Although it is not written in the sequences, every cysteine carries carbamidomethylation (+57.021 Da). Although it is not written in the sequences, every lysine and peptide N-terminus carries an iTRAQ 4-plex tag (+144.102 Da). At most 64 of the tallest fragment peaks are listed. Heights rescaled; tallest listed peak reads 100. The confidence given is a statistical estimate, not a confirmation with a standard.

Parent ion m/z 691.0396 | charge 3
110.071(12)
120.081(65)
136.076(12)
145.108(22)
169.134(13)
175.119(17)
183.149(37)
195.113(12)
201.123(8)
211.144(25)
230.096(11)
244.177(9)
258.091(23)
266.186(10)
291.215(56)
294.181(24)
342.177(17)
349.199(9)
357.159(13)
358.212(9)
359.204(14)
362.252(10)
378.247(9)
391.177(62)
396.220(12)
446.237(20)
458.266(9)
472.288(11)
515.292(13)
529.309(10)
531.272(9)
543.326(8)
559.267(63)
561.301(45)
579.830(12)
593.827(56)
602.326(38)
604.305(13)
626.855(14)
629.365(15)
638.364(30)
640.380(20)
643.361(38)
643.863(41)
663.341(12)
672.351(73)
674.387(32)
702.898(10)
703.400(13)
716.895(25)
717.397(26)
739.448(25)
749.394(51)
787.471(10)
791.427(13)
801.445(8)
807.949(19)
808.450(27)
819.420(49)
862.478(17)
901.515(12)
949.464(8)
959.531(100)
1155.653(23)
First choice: MDPALFPPVPLFSGVPSR
Confidence in the match: 0.99
Lower-ranked matches: n/a
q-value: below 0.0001 | Protein: Mannosyl-oligosaccharide glucosidase (Mogs, Q80UM7) | Residues: 421-438 | Residues whose order the peaks leave open: M1-D2, P3-A4, P8-V9, G14-V15, P16-S17
Matched peaks:
* 175.119 = y1
* 359.204 = y3
* 515.292 = y5
* 602.326 = y6
* 749.394 = y7
* 862.478 = y8
* 959.531 = y9
* 1155.653 = y11
* 626.855 = y12^2+
* 391.177 = b2
* 559.267 = b4
* 672.351 = b5
* 819.420 = b6
* 342.177 = y3-NH3
* 531.272 = a4
* 791.427 = a6
* 183.149 = int(PL-CO)
* 195.113 = int(PP)
* 211.144 = int(PL)
* 294.181 = int(PPV)
* 358.212 = int(LFP)
* 120.081 = immonium F
* 145.108 = tag ion

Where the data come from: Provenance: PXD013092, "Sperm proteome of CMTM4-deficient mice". The sample was taken from Mus musculus. Recorded for this sample: material: sperm; itraq mix: Cmtm4 knockout and wild type. Cleavage enzyme: trypsin. Instrument: Q Exactive.